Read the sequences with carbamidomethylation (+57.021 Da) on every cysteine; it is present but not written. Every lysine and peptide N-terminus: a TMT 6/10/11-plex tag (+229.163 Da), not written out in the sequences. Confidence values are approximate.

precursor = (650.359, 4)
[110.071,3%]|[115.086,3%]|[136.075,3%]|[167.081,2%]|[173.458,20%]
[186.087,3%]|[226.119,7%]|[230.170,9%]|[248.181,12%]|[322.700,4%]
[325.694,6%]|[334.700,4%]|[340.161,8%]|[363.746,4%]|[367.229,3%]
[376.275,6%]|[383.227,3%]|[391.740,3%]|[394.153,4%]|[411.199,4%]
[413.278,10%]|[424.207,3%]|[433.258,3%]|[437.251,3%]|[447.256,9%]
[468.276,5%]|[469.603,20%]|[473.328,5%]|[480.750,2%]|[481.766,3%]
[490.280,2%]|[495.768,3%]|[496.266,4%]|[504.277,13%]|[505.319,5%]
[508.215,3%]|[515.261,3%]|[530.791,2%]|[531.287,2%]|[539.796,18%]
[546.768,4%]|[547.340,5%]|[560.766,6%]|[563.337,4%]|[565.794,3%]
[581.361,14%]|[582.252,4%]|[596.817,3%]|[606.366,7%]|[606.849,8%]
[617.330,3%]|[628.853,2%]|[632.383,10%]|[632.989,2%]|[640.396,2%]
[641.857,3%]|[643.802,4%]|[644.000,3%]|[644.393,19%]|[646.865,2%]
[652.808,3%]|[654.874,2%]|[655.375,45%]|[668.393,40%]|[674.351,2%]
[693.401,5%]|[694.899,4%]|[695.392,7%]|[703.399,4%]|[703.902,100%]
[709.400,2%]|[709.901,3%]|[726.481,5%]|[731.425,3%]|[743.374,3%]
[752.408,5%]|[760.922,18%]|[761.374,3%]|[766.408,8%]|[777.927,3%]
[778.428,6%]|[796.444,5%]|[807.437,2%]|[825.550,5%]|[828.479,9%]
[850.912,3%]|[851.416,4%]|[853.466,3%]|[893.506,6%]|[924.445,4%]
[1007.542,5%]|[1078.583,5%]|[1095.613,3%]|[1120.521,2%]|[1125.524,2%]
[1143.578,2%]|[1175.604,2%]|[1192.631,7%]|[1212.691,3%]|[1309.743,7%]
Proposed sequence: HTLSPQNANPPSGQDVPRPK
Estimated probability: 99%
Modified residues: only the fixed ones | Molecular formula: C107[13C]8H186N32[15N]2O34 | Matched intensity: 67% | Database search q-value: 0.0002 | Protein match: Isoform 3 of Calcium-binding tyrosine phosphorylation-regulated protein (CABYR, O75952-3) | Location: 308-327 | Protein's organism: Homo sapiens | Residues whose order the peaks leave open: G13-D15, P17-R18
Matched peaks:
- immonium H, 110.071
- internal NA, 186.087
- internal PQ, 226.119
- whole tag, 230.170
- b4-H2O^2+, 325.694
- b4^2+, 334.700
- internal PQN, 340.161
- y4^2+, 363.746
- b1, 367.229
- y1, 376.275
- b5^2+, 383.227
- internal PQNA, 411.199
- y5^2+, 413.278
- y10^3+, 437.251
- b6^2+, 447.256
- b2, 468.276
- y11^3+, 469.603
- y2, 473.328
- b7-NH3^2+, 495.768
- b7^2+, 504.277
- b8-H2O^2+, 530.791
- b8^2+, 539.796
- y8^2+, 563.337
- b3, 581.361
- internal PPSGQD, 582.252
- b9^2+, 596.817
- y9^2+, 606.849
- a4, 640.396
- y10-NH3^2+, 646.865
- y10^2+, 655.375
- b4, 668.393
- y11-H2O^2+, 694.899
- y11-NH3^2+, 695.392
- y11^2+, 703.902
- y4, 726.481
- y12-NH3^2+, 752.408
- y12^2+, 760.922
- y13^2+, 796.444
- y5, 825.550
- y14^2+, 853.466
- b6, 893.506
- b7, 1007.542
- b8, 1078.583
- b9-NH3, 1175.604
- b9, 1192.631
- y9, 1212.691
- y10, 1309.743

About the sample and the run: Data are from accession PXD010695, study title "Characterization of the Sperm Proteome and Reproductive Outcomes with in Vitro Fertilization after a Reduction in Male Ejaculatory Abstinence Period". Material from Homo sapiens was analysed. Sample conditions: material: sperm from semen; clinical group: normal. The enzyme used for digestion was trypsin. How were the spectra acquired? On Orbitrap Fusion, using HCD.